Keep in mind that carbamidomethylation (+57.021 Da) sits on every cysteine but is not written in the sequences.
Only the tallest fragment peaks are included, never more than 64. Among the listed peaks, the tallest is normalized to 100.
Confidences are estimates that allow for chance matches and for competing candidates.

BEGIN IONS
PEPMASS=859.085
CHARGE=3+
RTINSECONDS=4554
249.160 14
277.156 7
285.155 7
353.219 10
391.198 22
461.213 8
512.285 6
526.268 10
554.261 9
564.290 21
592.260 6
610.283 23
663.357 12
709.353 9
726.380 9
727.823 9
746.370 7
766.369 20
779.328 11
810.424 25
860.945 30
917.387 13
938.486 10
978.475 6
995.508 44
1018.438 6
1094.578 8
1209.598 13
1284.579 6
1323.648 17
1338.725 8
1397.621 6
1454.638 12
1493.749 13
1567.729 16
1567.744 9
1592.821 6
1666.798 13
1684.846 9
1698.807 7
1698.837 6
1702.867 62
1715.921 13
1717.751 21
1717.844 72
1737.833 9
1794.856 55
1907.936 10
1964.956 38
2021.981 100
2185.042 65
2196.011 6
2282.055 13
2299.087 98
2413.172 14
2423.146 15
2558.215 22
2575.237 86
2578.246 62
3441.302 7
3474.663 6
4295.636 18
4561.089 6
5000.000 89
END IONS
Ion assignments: 461.213 y4 | 917.387 y8 | 1018.438 y9 | 1397.621 y12 | 1454.638 y13 | 727.823 y13++ | 1567.729 y14 | 1666.798 y15 | 1737.833 y16 | 1794.856 y17 | 1907.936 y18 | 1964.956 y19 | 2021.981 y20 | 2185.042 y21 | 2299.087 y22 | 277.156 b2 | 391.198 b3 | 554.261 b4 | 2282.055 y22-NH3 | 249.160 a2 | 526.268 a4 | 2575.237 precursor | 285.155 internal GGIG
First choice: YLNYGGIGAVIGHEITHGFDDNGR (0.99)
Chemical formula: C114H167N33O36 | Backbone bonds with an ion: 14 of 23 | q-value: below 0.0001 | Measured neutral mass: 2574.233 Da

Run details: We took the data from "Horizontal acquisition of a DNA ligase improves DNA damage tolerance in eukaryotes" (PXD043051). The biological material was derived from Adineta vaga. Recorded for this sample: material: whole animal soluble protein extract. Protease for the digest: trypsin. The instrument was timsTOF Pro.